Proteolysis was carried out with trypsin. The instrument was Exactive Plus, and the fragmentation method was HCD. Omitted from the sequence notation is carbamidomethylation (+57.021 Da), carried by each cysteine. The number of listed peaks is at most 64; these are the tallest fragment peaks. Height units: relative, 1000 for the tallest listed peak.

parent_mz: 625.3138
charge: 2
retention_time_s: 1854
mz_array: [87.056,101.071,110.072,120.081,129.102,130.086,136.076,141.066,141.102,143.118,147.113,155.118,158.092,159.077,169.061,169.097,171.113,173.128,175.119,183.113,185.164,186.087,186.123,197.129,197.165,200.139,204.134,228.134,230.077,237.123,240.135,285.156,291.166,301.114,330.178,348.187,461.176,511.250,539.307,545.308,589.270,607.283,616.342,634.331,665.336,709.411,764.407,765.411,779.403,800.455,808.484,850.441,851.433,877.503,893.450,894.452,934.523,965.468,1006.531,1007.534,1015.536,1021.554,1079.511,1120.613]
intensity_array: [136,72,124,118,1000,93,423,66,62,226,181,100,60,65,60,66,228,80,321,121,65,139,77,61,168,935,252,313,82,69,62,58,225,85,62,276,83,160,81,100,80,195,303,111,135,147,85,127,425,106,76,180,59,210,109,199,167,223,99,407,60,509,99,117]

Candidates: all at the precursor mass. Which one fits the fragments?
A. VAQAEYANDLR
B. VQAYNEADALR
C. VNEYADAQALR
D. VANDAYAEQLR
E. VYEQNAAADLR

VANDAYAEQLR, listed as D. The b and y ion matches total 3 for A, 3 for B, 1 for C, 9 for D and 3 for E.

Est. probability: 0.99
Ions assigned: 779.403 y6 | 136.076 Y immonium | 175.119 y1 | 616.342 y5 | 171.113 b2 | 143.118 a2 | 965.468 y8 | 850.441 y7 | 87.056 N immonium | 545.308 y4 | 1079.511 y9 | 301.114 int AND | 101.071 Q immonium | 158.092 y1-NH3 | 285.156 b3
Probably co-isolated: KIIEVYAANAR (2+), giving 665.336 y6 | 764.407 y7 | 893.450 y8 | 1006.531 y9